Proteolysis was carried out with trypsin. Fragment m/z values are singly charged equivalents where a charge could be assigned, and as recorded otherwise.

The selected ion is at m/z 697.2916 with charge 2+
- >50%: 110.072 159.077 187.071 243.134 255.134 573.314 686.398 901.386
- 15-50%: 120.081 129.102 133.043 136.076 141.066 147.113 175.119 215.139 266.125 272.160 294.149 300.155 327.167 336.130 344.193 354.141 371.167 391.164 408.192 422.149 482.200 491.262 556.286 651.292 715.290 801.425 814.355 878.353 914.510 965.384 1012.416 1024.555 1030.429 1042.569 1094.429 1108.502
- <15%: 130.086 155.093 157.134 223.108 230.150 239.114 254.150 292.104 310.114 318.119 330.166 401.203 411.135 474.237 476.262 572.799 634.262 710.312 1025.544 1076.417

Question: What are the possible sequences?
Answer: N[Deamidated]ALESYC[Carbamidomethyl]FNM[Oxidation]K
Confidence: very high, 98%

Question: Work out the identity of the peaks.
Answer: 120.081 = immonium F; 129.102 = y(1)-H2O; 130.086 = y(1)-NH3; 133.043 = immonium C(cam); 136.076 = immonium Y; 147.113 = y(1); 159.077 = a(2); 187.071 = b(2); 230.150 = y(2)-CH4SO; 272.160 = a(3); 294.149 = y(2); 300.155 = b(3); 330.166 = internal-LES; 344.193 = y(3)-CH4SO; 391.164 = y(3)-NH3; 401.203 = internal-ALES; 408.192 = y(3); 411.135 = internal-SYC[Carbamidomethyl]; 422.149 = internal-C[Carbamidomethyl]FN; 491.262 = y(4)-CH4SO; 651.292 = y(5)-CH4SO; 715.290 = y(5); 814.355 = y(6)-CH4SO; 878.353 = y(6); 901.386 = y(7)-CH4SO; 965.384 = y(7); 1030.429 = y(8)-CH4SO; 1076.417 = y(8)-H2O; 1094.429 = y(8)